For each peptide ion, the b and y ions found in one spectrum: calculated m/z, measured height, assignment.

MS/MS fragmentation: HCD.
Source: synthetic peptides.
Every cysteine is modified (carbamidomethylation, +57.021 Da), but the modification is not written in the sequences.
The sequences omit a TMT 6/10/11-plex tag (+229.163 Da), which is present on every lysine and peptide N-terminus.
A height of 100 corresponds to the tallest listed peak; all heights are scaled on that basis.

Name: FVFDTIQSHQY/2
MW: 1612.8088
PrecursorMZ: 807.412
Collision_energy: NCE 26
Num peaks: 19
310.1397 7 y2
377.2386 4 b1
447.1987 12 y3
476.3070 5 b2
534.2307 10 y4
623.3754 3 b3
652.8455 26 b9++
662.2892 6 y5
716.8748 100 b10++
738.4024 18 b4
839.4501 12 b5
876.4210 9 y7
952.5341 16 b6
991.4479 1 y8
1080.5928 22 b7
1138.5164 3 y9
1167.6248 24 b8
1237.5848 2 y10
1304.6836 8 b9

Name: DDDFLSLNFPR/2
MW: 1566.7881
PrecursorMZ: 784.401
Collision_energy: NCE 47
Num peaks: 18
175.1190 25 y1
272.1717 29 y2
345.1971 21 b1
419.2401 6 y3
460.2241 30 b2
533.2831 4 y4
575.2510 100 b3
646.3671 4 y5
722.3195 54 b4
733.3992 6 y6
835.4035 20 b5
846.4832 3 y7
922.4355 16 b6
993.5516 9 y8
1035.5197 2 b7
1108.5786 4 y9
1149.5625 2 b8
1223.6055 2 y10

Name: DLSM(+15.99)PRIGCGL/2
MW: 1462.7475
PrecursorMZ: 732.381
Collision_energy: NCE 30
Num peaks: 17
132.1019 3 y1
189.1234 6 y2
345.1971 100 b1
349.1540 14 y3
406.1755 9 y4
458.2812 28 b2
473.2549 14 b6++
519.2595 6 y5
545.3132 25 b3
558.3077 2 b8++
638.3230 5 b9++
675.3607 30 y6
692.3486 33 b4
772.4134 29 y7
919.4488 2 y8
1006.4808 7 y9
1119.5649 12 y10

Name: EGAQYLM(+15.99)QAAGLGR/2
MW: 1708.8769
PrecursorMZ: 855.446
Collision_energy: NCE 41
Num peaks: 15
175.1190 39 y1
232.1404 12 y2
345.2245 6 y3
359.2128 44 b1
402.2459 17 y4
416.2343 33 b2
473.2831 16 y5
487.2714 49 b3
544.3202 17 y6
615.3300 100 b4
672.3787 18 y7
778.3933 79 b5
819.4141 2 y8
891.4774 41 b6
1038.5127 3 b7

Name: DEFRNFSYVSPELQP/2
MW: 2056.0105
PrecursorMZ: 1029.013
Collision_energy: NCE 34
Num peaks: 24
116.0706 9 y1
244.1292 4 y2
345.1971 13 b1
357.2133 7 y3
474.2397 6 b2
486.2558 1 y4
563.2800 5 b7++
583.3086 3 y5
621.3082 2 b3
644.8116 19 b8++
694.3458 21 b9++
737.8618 36 b10++
786.3882 8 b11++
850.9095 100 b12++
891.4522 2 b5
907.4515 32 b13++
971.4808 42 b14++
1038.5206 2 b6
1125.5526 3 b7
1288.6160 6 b8
1387.6843 8 b9
1474.7164 11 b10
1700.8118 10 b12
1712.8279 2 y14

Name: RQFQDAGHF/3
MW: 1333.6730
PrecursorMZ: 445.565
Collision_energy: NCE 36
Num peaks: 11
166.0863 15 y1
303.1452 8 y2
331.2028 4 b3++
360.1666 2 y3
386.2713 6 b1
395.2321 8 b4++
452.7455 100 b5++
488.2641 24 b6++
516.7748 45 b7++
904.4838 6 b5
1032.5424 7 b7

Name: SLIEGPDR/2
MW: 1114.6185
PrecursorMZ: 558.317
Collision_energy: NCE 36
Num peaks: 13
175.1190 100 y1
287.1350 1 y5++
317.2022 26 b1
387.1987 4 y3
430.2863 46 b2
444.2201 89 y4
543.3704 52 b3
573.2627 11 y5
672.4130 76 b4
686.3468 12 y6
729.4344 33 b5
799.4308 14 y7
941.5141 45 b7

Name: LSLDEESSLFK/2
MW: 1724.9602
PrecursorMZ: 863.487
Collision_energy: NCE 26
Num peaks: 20
343.2543 64 b1
376.2757 53 y1
430.2863 26 b2
523.3442 35 y2
543.3704 22 b3
636.4282 15 y3
658.3973 100 b4
723.4603 15 y4
787.4399 27 b5
810.4922 37 y5
916.4825 33 b6
939.5349 25 y6
1003.5145 13 b7
1068.5775 66 y7
1090.5465 13 b8
1183.6044 23 y8
1203.6306 20 b9
1296.6885 14 y9
1350.6990 21 b10
1383.7205 47 y10